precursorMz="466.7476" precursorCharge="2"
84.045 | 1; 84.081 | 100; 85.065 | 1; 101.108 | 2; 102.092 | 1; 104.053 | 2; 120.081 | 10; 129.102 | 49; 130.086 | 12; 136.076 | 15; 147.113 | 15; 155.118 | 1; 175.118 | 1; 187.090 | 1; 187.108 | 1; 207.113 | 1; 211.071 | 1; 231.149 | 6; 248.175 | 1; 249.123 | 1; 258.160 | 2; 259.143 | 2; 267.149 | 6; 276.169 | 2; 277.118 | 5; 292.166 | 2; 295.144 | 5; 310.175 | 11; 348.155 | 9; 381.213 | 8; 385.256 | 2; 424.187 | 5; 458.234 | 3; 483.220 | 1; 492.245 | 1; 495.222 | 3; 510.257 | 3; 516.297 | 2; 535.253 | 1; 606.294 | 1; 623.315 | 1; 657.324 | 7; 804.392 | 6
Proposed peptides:
#1 KFFEAYK (99%)
Formula: C47H65N9O11
Calculated monoisotopic mass: 931.4804 Da
Share of listed intensity explained: 88%
Source protein: Larval serum protein 1 beta chain (Lsp1beta, P11996)
Protein positions: 78-84
Precursor neutral mass: 931.481 Da
Assigned peaks:
147.113 y1
310.175 y2
381.213 y3
510.257 y4
657.324 y5
804.392 y6
276.169 b2
623.315 b5
129.102 y1-18
130.086 y1-17
292.166 y2-18
492.245 y4-18
258.160 b2-18
259.143 b2-17
535.253 b4-17
606.294 b5-17
101.108 a1
248.175 a2
458.234 p-17^2
348.155 int FEA
424.187 int FFE
495.222 int FFEA
84.045 imm(E-18)
84.081 imm(K-17)
120.081 imm(F)
136.076 imm(Y)

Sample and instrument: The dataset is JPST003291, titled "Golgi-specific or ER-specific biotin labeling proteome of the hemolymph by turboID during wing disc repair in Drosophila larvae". Sample: Drosophila melanogaster. Peptides were produced with trypsin as the protease. Mass spectrometer Q Exactive, fragmentation HCD.